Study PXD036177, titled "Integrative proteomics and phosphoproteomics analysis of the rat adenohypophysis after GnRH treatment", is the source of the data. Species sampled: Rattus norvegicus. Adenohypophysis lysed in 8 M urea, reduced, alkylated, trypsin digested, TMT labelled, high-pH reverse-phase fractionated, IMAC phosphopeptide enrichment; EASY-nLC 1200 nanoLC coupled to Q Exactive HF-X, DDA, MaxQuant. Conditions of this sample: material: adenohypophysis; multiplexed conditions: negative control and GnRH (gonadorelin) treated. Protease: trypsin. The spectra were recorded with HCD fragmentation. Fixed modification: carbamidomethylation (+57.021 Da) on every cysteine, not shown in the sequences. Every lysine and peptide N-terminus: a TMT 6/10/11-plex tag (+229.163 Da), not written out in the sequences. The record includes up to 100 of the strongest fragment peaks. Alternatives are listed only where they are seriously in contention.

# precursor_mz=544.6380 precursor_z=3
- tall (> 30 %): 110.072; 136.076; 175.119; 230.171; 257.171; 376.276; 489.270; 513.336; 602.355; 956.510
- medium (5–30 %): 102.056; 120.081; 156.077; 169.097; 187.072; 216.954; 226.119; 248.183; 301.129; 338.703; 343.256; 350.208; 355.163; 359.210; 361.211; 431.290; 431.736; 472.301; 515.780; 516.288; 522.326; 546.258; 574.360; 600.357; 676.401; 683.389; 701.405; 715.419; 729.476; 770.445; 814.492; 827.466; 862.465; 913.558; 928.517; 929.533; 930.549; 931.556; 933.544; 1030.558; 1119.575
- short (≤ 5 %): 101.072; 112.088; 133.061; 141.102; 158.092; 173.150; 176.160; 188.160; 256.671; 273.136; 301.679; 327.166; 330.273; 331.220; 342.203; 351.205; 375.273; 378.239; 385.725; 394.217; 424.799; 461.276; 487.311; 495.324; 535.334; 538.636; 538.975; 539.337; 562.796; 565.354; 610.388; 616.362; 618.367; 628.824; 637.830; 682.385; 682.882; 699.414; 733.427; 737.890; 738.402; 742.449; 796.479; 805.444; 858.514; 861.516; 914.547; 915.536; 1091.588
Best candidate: MQLPAGEYHK (prob. 99%)
PTMs: only the fixed ones | Formula: C68[13C]8H120N16[15N]2O19S | Calculated mass: 1630.8907 Da | Backbone bonds with an ion: 9 of 9 | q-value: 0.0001 | Protein's organism: Rattus norvegicus | Observed mass: 1630.892 Da | Residues the ladder does not order: none
Peak identities:
376.276 y(1)
602.355 b(3)
230.171 whole tag
513.336 y(2)
257.171 y(2)++
110.072 imm(H)
489.270 b(2)
136.076 imm(Y)
956.510 b(7)
676.401 y(3)
338.703 y(3)++
827.466 b(6)
102.056 imm(E)
574.360 a(3)
361.211 b(1)
770.445 b(5)
515.780 y(7)++
862.465 y(5)
1030.558 y(7)
431.736 y(5)++
226.119 internal-PAG
1119.575 b(8)
355.163 internal-PAGE
928.517 a(7)
169.097 internal-PA
301.129 internal-YH
187.072 internal-GE
538.975 parent-H2O+++ isotope
101.072 imm(Q)
805.444 y(4)
394.217 y(4)-H2O++
141.102 internal-PA-CO
742.449 a(5)
538.636 parent-H2O+++
461.276 a(2)
682.385 b(4)-NH3
273.136 internal-YH-CO
699.414 b(4)
628.824 b(9)++
495.324 y(2)-H2O